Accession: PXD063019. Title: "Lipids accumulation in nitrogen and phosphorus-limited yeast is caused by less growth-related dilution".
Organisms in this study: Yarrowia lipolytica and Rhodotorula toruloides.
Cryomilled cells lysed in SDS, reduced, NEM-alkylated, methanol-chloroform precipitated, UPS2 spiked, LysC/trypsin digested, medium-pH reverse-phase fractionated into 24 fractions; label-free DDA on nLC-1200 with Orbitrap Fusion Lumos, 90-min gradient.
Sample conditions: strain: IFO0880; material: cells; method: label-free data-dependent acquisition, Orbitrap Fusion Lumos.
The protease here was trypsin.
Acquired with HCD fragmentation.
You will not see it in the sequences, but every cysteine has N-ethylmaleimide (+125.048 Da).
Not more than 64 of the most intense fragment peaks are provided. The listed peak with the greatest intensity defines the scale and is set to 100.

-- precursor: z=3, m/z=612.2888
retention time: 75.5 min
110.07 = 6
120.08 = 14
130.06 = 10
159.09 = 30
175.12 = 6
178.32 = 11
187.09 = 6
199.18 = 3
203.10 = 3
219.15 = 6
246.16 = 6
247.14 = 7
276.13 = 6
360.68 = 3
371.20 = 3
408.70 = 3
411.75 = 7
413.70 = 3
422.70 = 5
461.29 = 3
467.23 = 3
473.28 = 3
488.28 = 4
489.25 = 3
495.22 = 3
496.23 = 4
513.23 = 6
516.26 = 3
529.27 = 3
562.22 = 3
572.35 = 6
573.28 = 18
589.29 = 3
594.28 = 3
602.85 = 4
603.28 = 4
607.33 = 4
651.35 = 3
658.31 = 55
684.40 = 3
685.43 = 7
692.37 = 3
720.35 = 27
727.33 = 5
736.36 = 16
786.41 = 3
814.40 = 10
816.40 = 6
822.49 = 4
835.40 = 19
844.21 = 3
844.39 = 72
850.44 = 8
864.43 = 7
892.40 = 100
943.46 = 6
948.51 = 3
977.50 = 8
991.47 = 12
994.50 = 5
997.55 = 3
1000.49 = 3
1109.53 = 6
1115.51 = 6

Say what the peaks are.
892.40 (y7) | 844.39 (b7) | 658.31 (b6) | 159.09 (imm(W)) | 720.35 (y5) | 573.28 (y4) | 120.08 (b2-NH3 2+) | 991.47 (y8) | 1115.51 (b10) | 175.12 (y1) | 816.40 (a7) | 943.46 (b8) | 422.70 (b7 2+) | 496.23 (y8 2+) | 516.26 (y3) | 1000.49 (b9) | 529.27 (b5) | 360.68 (y5 2+) | 371.20 (b3)

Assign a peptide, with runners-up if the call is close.
RVDTGEWVGDFGLCR
Conf.: very strong, 99%

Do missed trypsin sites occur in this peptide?
The missed-cleavage count is 1, with no cut after R1.

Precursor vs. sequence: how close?
The computed m/z is 612.2895; the error is therefore -1.2 ppm.

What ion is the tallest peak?
The ion y7 accounts for m/z 892.40: the last 7 residues (GDFGLCR), charge 1+.

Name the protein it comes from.
FGENESH: predicted gene_16.144 protein (FGENESH: predicted gene_16.144, A0A0K3CRC9, Rhodotorula toruloides), residues 155 to 169; it is shared, with other genes numbering 1.